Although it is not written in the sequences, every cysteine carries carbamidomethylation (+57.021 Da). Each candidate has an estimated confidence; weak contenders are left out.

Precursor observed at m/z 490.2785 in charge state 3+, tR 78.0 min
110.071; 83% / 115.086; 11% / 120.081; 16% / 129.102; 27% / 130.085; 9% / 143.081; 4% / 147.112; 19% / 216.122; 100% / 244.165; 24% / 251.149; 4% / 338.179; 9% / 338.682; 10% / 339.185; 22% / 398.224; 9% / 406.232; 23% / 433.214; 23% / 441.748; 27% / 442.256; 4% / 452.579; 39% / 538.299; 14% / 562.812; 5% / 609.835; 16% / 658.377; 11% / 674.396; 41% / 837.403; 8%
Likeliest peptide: RYVIAAHAIETPK (99%)
Chemical formula: C67H109N19O18
Monoisotopic mass: 1467.8198 Da
Error: -4.2 ppm
Backbone bonds with an ion: 6 of 12
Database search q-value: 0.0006
Measured neutral mass: 1467.814 Da
Residues the ladder does not order: R1-A6, I9-E10
Explained peaks:
  110.071 imm(H)
  115.086 internal AA-CO
  129.102 y1-H2O+
  130.085 y1-NH3+
  143.081 internal AA
  147.112 y1+
  244.165 y2+
  398.224 y7++
  406.232 b7++
  441.748 b8++
  562.812 b10++
  658.377 y6+
  674.396 b6+

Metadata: Species: Pseudomonas putida KT2440. Sample details: strain: PaW85 (KT2440 isogenic); material: whole cells; genotype: rluA deletion; medium: M9 glucose + casamino acids; time: mid-log phase. The proteins had been digested by trypsin. These spectra were measured on LTQ Orbitrap XL.